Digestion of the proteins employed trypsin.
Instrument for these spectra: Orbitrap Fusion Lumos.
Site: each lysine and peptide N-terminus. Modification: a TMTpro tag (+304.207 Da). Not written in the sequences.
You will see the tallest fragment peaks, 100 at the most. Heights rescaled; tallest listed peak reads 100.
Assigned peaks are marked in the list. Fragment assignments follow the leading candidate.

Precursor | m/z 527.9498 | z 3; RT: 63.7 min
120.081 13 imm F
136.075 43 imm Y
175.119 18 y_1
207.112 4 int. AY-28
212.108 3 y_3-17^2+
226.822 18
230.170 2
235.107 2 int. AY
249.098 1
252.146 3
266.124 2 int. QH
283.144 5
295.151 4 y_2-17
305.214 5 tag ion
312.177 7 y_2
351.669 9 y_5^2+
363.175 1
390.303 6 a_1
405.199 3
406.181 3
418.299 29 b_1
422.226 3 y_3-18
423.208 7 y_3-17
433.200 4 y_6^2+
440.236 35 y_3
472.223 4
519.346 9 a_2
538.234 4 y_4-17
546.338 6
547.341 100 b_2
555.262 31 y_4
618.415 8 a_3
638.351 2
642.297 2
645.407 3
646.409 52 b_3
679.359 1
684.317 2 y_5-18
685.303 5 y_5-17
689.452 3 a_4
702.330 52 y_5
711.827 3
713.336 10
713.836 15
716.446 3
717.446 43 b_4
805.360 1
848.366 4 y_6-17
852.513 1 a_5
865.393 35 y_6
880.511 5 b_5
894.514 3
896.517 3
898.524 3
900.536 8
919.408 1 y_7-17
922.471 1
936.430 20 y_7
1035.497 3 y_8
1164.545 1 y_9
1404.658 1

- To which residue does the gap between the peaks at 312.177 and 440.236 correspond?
  Gap: 128.059 | Match: glutamine (Q) | Residue mass: 128.059

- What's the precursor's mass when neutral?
  1580.828 Da [(m/z − 1.00728) × 3].

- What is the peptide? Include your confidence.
  LEVAYFDQHR (almost certain)

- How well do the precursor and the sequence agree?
  The calculated m/z equals 527.9497; accordingly, the error equals +0.2 ppm.

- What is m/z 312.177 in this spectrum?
  For m/z 312.177, the assignment is y_2: the last 2 residues (HR), charge 1+.

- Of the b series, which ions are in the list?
  b1, b2, b3, b4 and b5.

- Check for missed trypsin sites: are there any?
  None were missed.